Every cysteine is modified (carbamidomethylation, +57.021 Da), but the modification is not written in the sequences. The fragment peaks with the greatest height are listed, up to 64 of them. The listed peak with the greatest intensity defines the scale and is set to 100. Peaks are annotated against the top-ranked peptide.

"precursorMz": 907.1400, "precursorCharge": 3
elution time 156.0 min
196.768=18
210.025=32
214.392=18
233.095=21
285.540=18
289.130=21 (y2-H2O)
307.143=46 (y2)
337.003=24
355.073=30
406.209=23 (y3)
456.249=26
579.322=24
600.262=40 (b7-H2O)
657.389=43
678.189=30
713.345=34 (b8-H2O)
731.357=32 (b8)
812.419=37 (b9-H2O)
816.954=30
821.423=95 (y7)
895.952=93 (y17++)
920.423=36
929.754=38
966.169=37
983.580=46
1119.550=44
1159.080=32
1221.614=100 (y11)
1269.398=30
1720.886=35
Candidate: EGSGSSLIVVPQGSSLTDALLQSSVCK
Est. probability: 60%
Lower-ranked matches: none
Neutral mass: 2718.398 Da

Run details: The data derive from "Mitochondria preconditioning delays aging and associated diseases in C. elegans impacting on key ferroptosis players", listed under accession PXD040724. The analysed material came from Caenorhabditis elegans. Recorded for this sample: material: whole worms; extract: tryptic digest of worm lysate. Digestion of the proteins employed trypsin. The instrument used was Q Exactive.